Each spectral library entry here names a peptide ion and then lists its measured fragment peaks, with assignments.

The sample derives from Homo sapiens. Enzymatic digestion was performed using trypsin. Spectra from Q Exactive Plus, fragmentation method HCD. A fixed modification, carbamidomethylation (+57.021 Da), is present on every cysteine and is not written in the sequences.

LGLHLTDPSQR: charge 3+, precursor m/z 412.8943
102.055	0.04
104.053	0.13
106.049	0.04
110.072	0.62 = imm(H)
116.071	0.05
120.081	0.42
127.087	0.04
129.102	0.17
130.086	0.09
136.076	0.09
141.103	0.02
143.117	0.15 = a2
147.113	0.16
155.117	0.02
157.133	0.03
158.092	0.04 = y1-17
159.076	0.04
159.091	0.03
170.061	0.02
171.112	0.07 = b2
173.128	0.04
175.119	0.31 = y1
178.133	0.03
181.097	0.25
183.149	0.08
189.069	0.05
191.064	0.02
193.096	0.02
198.863	0.02
209.092	0.19
213.159	0.03
215.137	0.03 = int(LT)
219.149	0.14
223.155	0.09 = int(LH-28)
233.131	0.02
233.163	0.04
244.135	0.31 = y4^2+
247.144	0.02
251.150	0.24 = int(LH)
260.195	0.05
268.923	0.02
286.150	0.08 = y2-17
289.150	0.03
290.161	0.11
296.088	0.02
303.177	0.09 = y2
306.148	0.02
308.171	0.31 = int(GLH)
340.186	0.09
351.203	0.04
371.228	0.04
389.238	0.03
390.208	0.31 = y3
393.259	0.09 = a4
421.191	0.03
421.255	0.19 = b4
423.182	0.03
453.268	0.03
467.225	0.14 = int(HLTD)
468.235	0.08 = y8-18^2+
469.251	0.12 = y4-18
470.237	0.05 = y4-17
477.243	0.09 = y8^2+
487.262	1.00 = y4
487.314	0.03
497.233	0.03
502.322	0.05
504.290	0.02
520.255	0.04
521.260	0.05
522.254	0.09
562.294	0.09 = y10^2+
566.737	0.02
577.297	0.11
586.820	0.02
599.377	0.23
602.295	0.08
619.315	0.03
633.340	0.02
637.331	0.19
690.359	0.04
691.361	0.05
692.361	0.19
703.339	0.14 = y6
704.330	0.02
750.414	0.04 = b7
798.404	0.03 = y7-18
816.430	0.14
817.416	0.04
How sure: 99%

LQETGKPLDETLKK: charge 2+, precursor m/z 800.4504
104.838	0.03
110.072	0.03
120.082	0.03
126.055	0.07
127.039	0.20
129.095	0.02
129.102	1.00 = y1-18
130.087	0.08 = y1-17
131.118	0.33
138.055	0.25
145.050	0.20
147.113	0.16 = y1
163.060	0.24
168.066	0.11
175.119	0.09
186.076	0.03
186.124	0.17 = int(GK)
204.086	0.32
208.097	0.03
213.088	0.03
214.155	0.02 = a2
225.124	0.17 = b2-17
242.150	0.59 = b2
242.188	0.07 = int(LK)
244.092	0.02
257.198	0.06 = y2-18
258.109	0.11 = int(QE)
270.111	0.02
275.208	0.24 = y2
287.171	0.14 = int(TGK)
326.171	0.07 = int(PLD)
328.576	0.02
336.671	0.02
346.126	0.02 = int(DET)
354.169	0.06 = b3-17
359.159	0.03 = int(QET)
366.140	0.02
371.193	0.23 = b3
378.129	0.02
388.291	0.08 = y3
398.204	0.04
416.216	0.02 = int(ETGK)
444.171	0.02
455.213	0.06 = b4-17
472.240	0.08 = b4
474.240	0.02
489.340	0.08 = y4
511.248	0.02 = b5-18
529.262	0.07 = b5
538.253	0.07
556.259	0.02 = int(PLDET)
606.809	0.02 = b11^2+
615.358	0.08 = y11^2+
618.382	0.17 = y5
622.308	0.02
628.341	0.06
639.338	0.02
651.334	0.06
657.354	0.08 = b6
669.344	0.07 = int(PLDETL)
670.872	0.09 = y12-18^2+
674.309	0.02
679.879	0.14 = y12^2+
686.273	0.02
702.310	0.02
726.384	0.03
727.896	0.04
733.403	0.06 = y6
734.901	0.03 = y13-18^2+
735.398	0.16 = y13-17^2+
741.372	0.06
743.903	0.08 = y13^2+
749.415	0.02
772.357	0.10
782.935	0.08
791.449	0.13 = parent-18^2+
797.439	0.10
821.441	0.07
854.462	0.02
859.539	0.04
867.489	0.04 = b8
925.532	0.07 = y8-18
943.544	0.80 = y8
955.510	0.02
982.520	0.08 = b9
1062.623	0.31
1071.635	0.02 = y9
1083.612	0.02
1084.555	0.03
1111.550	0.03
1128.661	0.17 = y10
1194.624	0.03
1208.507	0.02
1212.624	0.12
1229.710	0.22 = y11
1230.695	0.11
1307.682	0.03 = b12-18
1325.693	0.16 = b12
1340.745	0.07 = y12-18
1358.755	0.25 = y12
How sure: 99%

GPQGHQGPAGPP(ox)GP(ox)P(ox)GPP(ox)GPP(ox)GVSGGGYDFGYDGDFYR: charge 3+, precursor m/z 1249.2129
101.071	0.08 = imm(Q)
127.087	0.12 = a2
138.843	0.04
138.854	0.09
155.081	0.11 = b2
175.119	0.22 = y1
226.118	0.07 = int(PQ)
268.129	0.15 = int(GPP(ox))
283.140	0.09 = b3
284.123	0.08 = int(P(ox)GP(ox))
300.167	0.04
338.181	0.08 = y2
367.197	0.10 = int(PP(ox)GV)
477.220	0.22 = b5
485.250	0.57 = y3
493.237	0.08 = int(PAGPP(ox)G)
548.252	0.08 = int(PQGHQ)
551.245	0.18 = int(PP(ox)GP(ox)P(ox)G)
588.253	0.07 = b6-17
605.279	0.30 = b6
608.268	0.07
634.303	0.11 = b14^2+
645.273	0.04 = b7-17
657.299	0.97 = y5
662.301	0.28 = b7
690.342	0.07
719.327	0.16 = b16^2+
759.346	0.14 = b8
760.359	0.08
767.851	0.10 = b17^2+
772.326	0.45 = y6
776.369	0.04
802.387	0.07
813.368	0.08 = b9-17
818.369	0.09
824.373	0.10 = b18^2+
830.388	0.55 = b9
842.384	0.04
844.378	0.07 = b19-17^2+
852.883	0.22 = b19^2+
869.398	0.09 = b10-18
870.385	0.14 = b10-17
887.411	0.93 = b10
901.408	0.11 = b20^2+
903.382	0.08
935.392	0.10 = y7
984.467	0.23 = b11
986.441	0.09 = b22^2+
992.408	0.34 = y8
1005.608	0.08
1021.432	0.57 = y19^2+
1035.982	0.28 = b23^2+
1049.937	0.07 = y20^2+
1079.499	0.14 = b24^2+
1097.504	0.11 = b12
1106.458	0.08 = y21^2+
1136.524	0.07 = b26^2+
1137.507	0.12 = b13-17
1139.480	0.49 = y9
1154.539	0.59 = b13
1154.989	0.72 = y22^2+
1155.506	1.00
1162.989	0.09
1170.504	0.08
1183.499	0.07 = y23^2+
1184.018	0.15
1240.019	0.08 = y24^2+
1241.005	0.04
1243.533	0.10 = parent-17^3+
1254.511	0.15 = y10
1267.573	0.04 = b14
1288.547	0.04
1296.564	0.36 = y25^2+
1297.052	0.75
1297.537	0.24
1304.568	0.07
1325.075	0.18 = y26^2+
1325.551	0.22
1381.581	0.09 = y27^2+
1382.082	0.20 = y27^2+ 13C
1421.611	0.11 = y28-17^2+
1422.634	0.09
1430.114	0.28 = y28^2+
1430.613	0.61 = y28^2+ 13C
1437.648	0.46 = b16
1458.618	0.18 = y29^2+
1474.605	0.10 = y12
1488.142	0.04
1531.591	0.09 = y13
1534.671	0.10
1543.174	0.04
1571.662	0.08
1588.638	0.24 = y14
1675.673	0.39 = y15
1704.776	0.25 = b19
1732.747	0.04
1831.751	0.07 = y17
1944.794	0.13 = y18
2041.816	0.09 = y19
2212.897	0.08
How sure: 85%

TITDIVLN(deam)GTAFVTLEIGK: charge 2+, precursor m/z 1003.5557
105.070	0.87
107.049	0.50
107.086	0.29
109.065	0.24
110.071	0.20
111.081	0.10
117.070	0.46
119.085	0.31
120.081	0.61 = imm(F)
121.065	0.13
121.101	0.29
123.081	0.47
125.060	0.37
127.075	0.22
129.069	0.35
129.102	0.23 = y1-18
131.085	1.00
133.064	0.25
133.101	0.37
135.080	0.24
136.076	0.43
137.096	0.11
139.075	0.11
141.090	0.28
143.085	0.29
145.100	0.34
147.080	0.23
147.115	0.10 = y1
149.095	0.46
151.075	0.24
157.100	0.34
159.079	0.12
159.116	0.20
161.095	0.23
165.091	0.11
167.107	0.26
169.086	0.09
169.100	0.26
169.133	0.27
171.116	0.11
173.096	0.11
173.131	0.26
175.112	0.31
177.091	0.42
179.106	0.20
183.116	0.27
185.096	0.12
185.131	0.24
187.111	0.11 = y2-17
187.144	0.76 = a2
193.122	0.31
195.101	0.09
197.129	0.24 = b2-18
201.125	0.41
203.105	0.21
204.135	0.13 = y2
205.121	0.10
213.159	0.10
215.139	0.70 = b2
219.137	0.24
221.117	0.25
225.126	0.09
227.142	0.10
229.120	0.21
243.135	0.12
244.092	0.09
245.154	0.26
263.163	0.10
271.169	0.11
273.147	0.10
291.159	0.09
303.175	0.27
315.196	0.11
317.178	0.09
317.214	0.15 = y3
330.165	0.47 = int(ITD)
413.201	0.42 = b4-18
429.229	0.10 = y4-17
431.211	0.62 = b4
437.181	0.10
446.260	0.23 = y4
512.272	0.13
526.286	0.26 = b5-18
544.296	0.25 = b5
559.342	0.12 = y5
625.354	0.24 = b6-18
643.365	0.13 = b6
660.387	0.24 = y6
805.396	0.10
916.441	0.12
1048.538	0.09
1135.630	0.13 = y11
1136.605	0.10
1235.621	0.11
1250.656	0.52 = y12
1266.653	0.09
1267.661	0.11
1363.751	0.46 = y13
1364.730	0.23
1462.794	0.21 = y14
How sure: 98%